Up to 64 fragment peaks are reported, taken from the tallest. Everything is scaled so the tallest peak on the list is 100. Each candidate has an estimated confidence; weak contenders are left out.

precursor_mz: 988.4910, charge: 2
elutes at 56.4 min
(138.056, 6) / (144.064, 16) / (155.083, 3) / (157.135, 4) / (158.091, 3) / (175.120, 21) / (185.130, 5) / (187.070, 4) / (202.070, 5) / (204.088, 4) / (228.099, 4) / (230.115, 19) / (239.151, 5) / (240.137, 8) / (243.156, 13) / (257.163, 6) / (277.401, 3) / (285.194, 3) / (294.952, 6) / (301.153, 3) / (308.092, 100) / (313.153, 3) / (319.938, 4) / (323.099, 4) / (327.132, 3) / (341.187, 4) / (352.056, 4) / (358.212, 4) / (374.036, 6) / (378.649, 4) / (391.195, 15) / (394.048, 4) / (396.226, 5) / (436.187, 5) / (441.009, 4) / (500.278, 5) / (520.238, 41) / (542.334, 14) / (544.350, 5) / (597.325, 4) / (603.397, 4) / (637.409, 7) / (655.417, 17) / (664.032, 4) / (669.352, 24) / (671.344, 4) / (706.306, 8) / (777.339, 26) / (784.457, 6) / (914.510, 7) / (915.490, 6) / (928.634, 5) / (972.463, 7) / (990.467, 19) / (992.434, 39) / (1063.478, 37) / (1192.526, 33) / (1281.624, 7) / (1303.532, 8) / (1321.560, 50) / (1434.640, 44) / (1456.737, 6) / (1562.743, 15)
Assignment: IATQKLEEASQAADESER - almost certain
Elemental formula: C80H134N24O34; Intensity explained: 58%; Bond coverage: 12 of 17; Residues whose order the peaks leave open: I1-A2, T3-Q4, S10-Q11, A13-D14, S16-E17
Explained peaks:
  175.120 y1 +R
  391.195 y3 +SE
  520.238 y4 +E
  706.306 y6 +AD
  777.339 y7 +A
  992.434 y9 +SQ
  1063.478 y10 +A
  1192.526 y11 +E
  1321.560 y12 +E
  1434.640 y13 +L
  1562.743 y14 +K
  185.130 b2 +IA
  542.334 b5 +TQK
  655.417 b6 +L
  784.457 b7 +E
  1456.737 b14
  158.091 y1-17
  1303.532 y12-18
  396.226 b4-18
  637.409 b6-18
  157.135 a2
  230.115 internal TQ
  257.163 internal QK
  301.153 internal ATQ
  358.212 internal TQK
  500.278 internal KLEE

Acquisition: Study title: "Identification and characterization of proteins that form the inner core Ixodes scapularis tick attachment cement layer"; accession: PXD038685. The study covers Ixodes scapularis and Oryctolagus cuniculus. Laser-captured cement from skin cryosections extracted in urea buffer, reduced (TCEP), alkylated (iodoacetamide), trypsin-digested in solution; nanoflow reversed-phase C18 LC-MS/MS on Easy NanoLC II with Q Exactive, searched against tick and rabbit proteins. Conditions of this sample: extract: urea protein extract, trypsin digest. Protease used: trypsin. Recorded on Q Exactive HF.